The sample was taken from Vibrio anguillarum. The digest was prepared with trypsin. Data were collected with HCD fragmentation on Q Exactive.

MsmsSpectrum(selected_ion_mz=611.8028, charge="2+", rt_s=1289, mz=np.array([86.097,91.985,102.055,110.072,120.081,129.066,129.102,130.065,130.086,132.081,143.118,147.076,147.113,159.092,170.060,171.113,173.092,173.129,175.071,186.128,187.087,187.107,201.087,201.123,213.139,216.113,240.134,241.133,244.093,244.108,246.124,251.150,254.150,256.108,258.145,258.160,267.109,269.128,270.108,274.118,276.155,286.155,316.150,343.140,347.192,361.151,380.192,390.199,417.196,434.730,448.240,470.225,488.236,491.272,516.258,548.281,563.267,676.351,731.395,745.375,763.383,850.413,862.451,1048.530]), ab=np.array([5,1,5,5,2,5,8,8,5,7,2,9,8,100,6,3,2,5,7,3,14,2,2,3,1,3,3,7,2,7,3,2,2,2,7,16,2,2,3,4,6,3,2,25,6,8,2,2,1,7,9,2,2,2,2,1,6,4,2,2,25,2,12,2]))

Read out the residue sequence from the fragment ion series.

Precursor at m/z 611.8028 and 2+, hence neutral mass 1221.591 Da.

y ladder (C-terminus first), start = water + proton (19.018):
y1 147.113: +128.095 = K
y2 276.155: +129.042 = E
y3 347.192: +71.037 = A
y4 448.240: +101.048 = T
y5 563.267: +115.027 = D
y6 676.351: +113.084 = L/I
y7 763.383: +87.032 = S
y8 862.451: +99.068 = V
y9 1048.530: +186.079 = W
Final y -> MH+: 174.07 = a gap consistent with S + S

b series (read from the N-terminus; start 1.007, a proton):
b2 175.071: +174.064 = a gap consistent with S + S
b3 361.151: +186.080 = W

Combined: (174.064 Da)WVSLDTAEK. These steps give only the mass of each gap. I and L are not distinguished.

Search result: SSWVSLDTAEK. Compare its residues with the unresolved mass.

- SS: calculated 174.064, observed 174.064
Total: 1221.588 Da calculated, 1221.591 Da from the precursor.

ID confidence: 0.99
Assignments: 86.097: imm L/I, 102.055: imm E, 129.102: y1-H2O, 130.086: y1-NH3, 147.076: a2, 147.113: y1, 159.092: imm W, 173.092: int. TA, 173.129: int. SL-CO, 175.071: b2, 187.107: int. VS, 201.087: int. AE, 201.123: int. SL, 246.124: int. SW-CO, 256.108: int. SW-H2O, 258.145: y2-H2O, 258.160: int. WV-CO, 274.118: int. SW, 276.155: y2, 286.155: int. WV, 316.150: int. SLD, 343.140: b3-H2O, 347.192: y3, 361.151: b3, 417.196: int. SLDT, 448.240: y4, 516.258: y9-NH3++, 563.267: y5, 676.351: y6, 745.375: y7-H2O, 763.383: y7, 862.451: y8, 1048.530: y9